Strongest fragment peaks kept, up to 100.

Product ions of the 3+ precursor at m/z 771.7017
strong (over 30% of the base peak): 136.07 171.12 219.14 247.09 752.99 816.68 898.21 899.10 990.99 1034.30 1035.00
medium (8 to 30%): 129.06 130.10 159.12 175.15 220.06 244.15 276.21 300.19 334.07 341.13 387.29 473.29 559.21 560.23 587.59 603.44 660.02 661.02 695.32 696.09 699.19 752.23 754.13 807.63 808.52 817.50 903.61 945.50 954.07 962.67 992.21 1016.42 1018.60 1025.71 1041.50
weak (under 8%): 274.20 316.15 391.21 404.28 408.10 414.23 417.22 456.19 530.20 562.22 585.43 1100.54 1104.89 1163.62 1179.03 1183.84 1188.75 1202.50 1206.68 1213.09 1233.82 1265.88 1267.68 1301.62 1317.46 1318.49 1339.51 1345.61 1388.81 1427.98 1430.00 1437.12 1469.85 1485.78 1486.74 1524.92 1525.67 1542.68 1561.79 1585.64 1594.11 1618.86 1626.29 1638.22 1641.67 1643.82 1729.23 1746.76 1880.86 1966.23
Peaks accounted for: y1 +R (175.15), y2 +V (274.20), y4 +ER (559.21), y6²⁺ +VD (387.29), y8 +GD (945.50), y8²⁺ (473.29), y10²⁺ +FL (603.44), y11²⁺ +L (660.02), y12²⁺ +A (695.32), y13²⁺ +N (752.23), y14²⁺ +Q (816.68), y15²⁺ +Y (898.21), y17²⁺ +GQ (990.99), y18²⁺ +S (1034.30), b2 +DM (247.09), b3 +S (334.07), b4 +G (391.21), y9-NH3 (1041.50), y10-NH3 (1188.75), y11-NH3 (1301.62), y13-NH3 (1486.74), y14-H2O²⁺ (807.63), b3-H2O (316.15), a2 (219.14), immonium Y (136.07), y4 isotope (560.23)
Match: DMSGQYQNALFLGDVDERVR
Confidence: 0.99
Modifications: none | Elemental formula: C98H153N29O34S | Calculated mass: 2312.0855 Da | Error: -1.0 ppm | Matched intensity: 53% | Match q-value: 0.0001 | Residues the ladder does not order: D1-M2, F11-L12, G13-D14, V15-D16, E17-R18

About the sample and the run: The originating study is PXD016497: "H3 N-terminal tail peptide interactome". The sample analysed here came from Xenopus laevis. Sample details: material: egg extract; extract: biotinylated H3.3 N-terminal tail peptide pull-down, streptavidin beads. The protease here was trypsin. Fragment spectra were generated by HCD and measured on Orbitrap Fusion. Fragment m/z values are accurate only to about 0.5.